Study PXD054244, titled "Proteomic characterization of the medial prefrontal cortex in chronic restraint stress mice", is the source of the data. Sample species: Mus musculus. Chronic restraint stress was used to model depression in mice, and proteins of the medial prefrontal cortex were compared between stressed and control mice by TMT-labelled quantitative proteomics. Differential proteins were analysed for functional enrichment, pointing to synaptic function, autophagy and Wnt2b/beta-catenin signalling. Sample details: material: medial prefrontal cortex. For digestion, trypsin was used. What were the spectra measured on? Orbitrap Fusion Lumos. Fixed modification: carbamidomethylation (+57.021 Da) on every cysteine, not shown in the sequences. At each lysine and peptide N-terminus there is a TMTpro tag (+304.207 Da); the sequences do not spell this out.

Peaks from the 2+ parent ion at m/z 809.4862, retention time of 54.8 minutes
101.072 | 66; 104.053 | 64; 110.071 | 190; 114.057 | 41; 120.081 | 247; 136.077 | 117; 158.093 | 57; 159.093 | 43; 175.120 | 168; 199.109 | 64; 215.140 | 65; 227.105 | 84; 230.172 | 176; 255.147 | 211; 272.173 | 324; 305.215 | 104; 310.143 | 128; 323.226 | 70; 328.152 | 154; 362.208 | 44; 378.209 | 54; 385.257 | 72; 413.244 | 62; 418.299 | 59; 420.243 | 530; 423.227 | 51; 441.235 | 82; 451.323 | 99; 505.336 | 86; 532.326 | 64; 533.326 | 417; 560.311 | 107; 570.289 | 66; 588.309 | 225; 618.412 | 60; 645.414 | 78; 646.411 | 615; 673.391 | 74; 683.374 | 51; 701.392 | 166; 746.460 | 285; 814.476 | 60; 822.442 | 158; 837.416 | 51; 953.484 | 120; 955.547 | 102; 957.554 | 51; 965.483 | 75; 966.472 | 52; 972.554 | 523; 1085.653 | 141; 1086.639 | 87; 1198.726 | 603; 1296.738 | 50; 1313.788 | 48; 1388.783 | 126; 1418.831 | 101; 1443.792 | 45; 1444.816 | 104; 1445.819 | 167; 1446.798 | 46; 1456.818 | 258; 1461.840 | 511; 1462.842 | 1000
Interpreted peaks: 175.120 = y1, 272.173 = y2, 385.257 = y3, 532.326 = y4, 645.414 = y5, 746.460 = y6, 972.554 = y8, 1198.726 = y10, 420.243 = b1, 533.326 = b2, 646.411 = b3, 1086.639 = b7, 158.093 = y1-NH3, 255.147 = y2-NH3, 955.547 = b6-H2O, 505.336 = a2, 618.412 = a3, 199.109 = int(PE-CO), 215.140 = int(TL), 227.105 = int(PE), 310.143 = int(PET-H2O), 328.152 = int(PET), 362.208 = int(TLF), 441.235 = int(IPET), 588.309 = int(PETLF), 701.392 = int(PETLFI), 120.081 = immonium F, 305.215 = whole tag
Plausible peptides:
1) DIIPETLFIPR | high
Mods: only the fixed ones; Elemental formula: C70[13C]7H125N15[15N]2O20; Error: +7.2 ppm; Intensity explained: 55%; Bond coverage: 9 of 10; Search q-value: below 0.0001; From protein: Cadherin-10 (Cdh10, P70408); Residues whose order the peaks leave open: P4-E5